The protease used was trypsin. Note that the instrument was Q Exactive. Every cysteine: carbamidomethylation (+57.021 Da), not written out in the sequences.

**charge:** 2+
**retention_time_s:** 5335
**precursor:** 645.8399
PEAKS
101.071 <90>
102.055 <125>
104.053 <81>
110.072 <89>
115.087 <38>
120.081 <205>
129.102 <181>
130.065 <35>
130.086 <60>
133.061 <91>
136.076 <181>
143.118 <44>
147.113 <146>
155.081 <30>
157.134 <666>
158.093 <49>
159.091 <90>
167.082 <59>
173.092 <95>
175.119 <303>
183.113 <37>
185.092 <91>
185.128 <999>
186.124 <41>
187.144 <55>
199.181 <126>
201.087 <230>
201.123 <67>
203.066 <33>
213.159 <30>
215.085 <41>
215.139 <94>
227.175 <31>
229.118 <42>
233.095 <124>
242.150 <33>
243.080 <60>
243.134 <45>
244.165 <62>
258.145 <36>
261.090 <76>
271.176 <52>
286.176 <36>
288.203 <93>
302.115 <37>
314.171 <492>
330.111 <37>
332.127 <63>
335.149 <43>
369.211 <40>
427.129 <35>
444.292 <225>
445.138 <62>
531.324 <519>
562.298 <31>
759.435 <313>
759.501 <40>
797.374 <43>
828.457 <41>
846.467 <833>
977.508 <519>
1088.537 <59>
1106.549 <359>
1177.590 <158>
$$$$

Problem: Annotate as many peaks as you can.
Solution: y_1 +R (175.12) | y_2 +I (288.20) | y_4 +GV (444.29) | y_5 +S (531.32) | y_7 +DL (759.44) | y_8 +S (846.47) | y_9 +M (977.51) | y_10 +E (1106.55) | y_11 +A (1177.59) | b_2 +IA (185.13) | b_3 +E (314.17) | y_1-17 (158.09) | y_2-17 (271.18) | y_8-18 (828.46) | y_10-18 (1088.54) | a_2 (157.13) | a_3 (286.18) | int(AE-28) (173.09) | int(LS-18) (183.11) | int(AE) (201.09) | int(LS) (201.12) | int(SD) (203.07) | int(VI) (213.16) | int(DL) (229.12) | int(EM-28) (233.10) | int(EM-18) (243.08) | int(LSG) (258.15) | int(EM) (261.09) | int(AEM) (332.13) | imm. E (102.06) | imm. M (104.05)

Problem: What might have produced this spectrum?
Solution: IAEMSDLSGVIR, 99%

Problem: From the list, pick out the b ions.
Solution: b2 and b3.

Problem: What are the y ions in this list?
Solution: y1, y2, y4, y5, y7, y8, y9, y10 and y11.

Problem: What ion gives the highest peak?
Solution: m/z 185.128 is assigned as b_2, that is, the first 2 residues (IA), charge 1+.